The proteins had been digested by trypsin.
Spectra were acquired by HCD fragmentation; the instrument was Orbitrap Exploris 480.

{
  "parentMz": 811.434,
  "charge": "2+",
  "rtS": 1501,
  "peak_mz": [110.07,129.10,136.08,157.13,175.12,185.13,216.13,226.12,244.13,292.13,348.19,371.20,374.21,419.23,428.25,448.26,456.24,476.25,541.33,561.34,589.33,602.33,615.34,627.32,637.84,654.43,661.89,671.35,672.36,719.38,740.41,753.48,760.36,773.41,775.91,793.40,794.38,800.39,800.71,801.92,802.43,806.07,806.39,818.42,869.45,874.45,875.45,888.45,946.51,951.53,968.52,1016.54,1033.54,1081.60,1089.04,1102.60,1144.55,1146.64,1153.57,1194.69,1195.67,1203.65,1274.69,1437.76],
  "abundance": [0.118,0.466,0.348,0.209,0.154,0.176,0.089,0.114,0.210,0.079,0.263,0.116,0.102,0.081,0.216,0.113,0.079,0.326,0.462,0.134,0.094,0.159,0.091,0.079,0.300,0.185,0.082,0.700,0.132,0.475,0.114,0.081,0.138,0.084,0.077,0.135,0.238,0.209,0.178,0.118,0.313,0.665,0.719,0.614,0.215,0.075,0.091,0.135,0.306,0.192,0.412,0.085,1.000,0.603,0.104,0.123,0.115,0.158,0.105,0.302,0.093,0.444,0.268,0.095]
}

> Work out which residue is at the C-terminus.
Arginine (R).

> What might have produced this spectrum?
ALYAGISKFPAEQAR (0.90)

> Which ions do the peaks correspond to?
136.08  imm Y
157.13  a2
175.12  y1
185.13  b2
216.13  internal SK
292.13  internal YAG
348.19  b3
374.21  y3
419.23  b4
448.26  a5
476.25  b5
561.34  a6
589.33  b6
602.33  y11 2+
637.84  y12 2+
671.35  y6
719.38  y13 2+
775.91  y14 2+
800.39  y7-H2O
802.43  prec-H2O 2+
818.42  y7
946.51  y8
951.53  b9
1033.54  y9
1102.60  b11-NH3
1146.64  y10
1203.65  y11
1274.69  y12
1437.76  y13
Looks chimeric with: LADKIIVELNAAHSK/2 at m/z 811.47, with y3 371.20, b4 428.25, b5 541.33, y6 627.32, y7 740.41, b7 753.48, y8 869.45, y9 968.52, y10 1081.60, y11 1194.69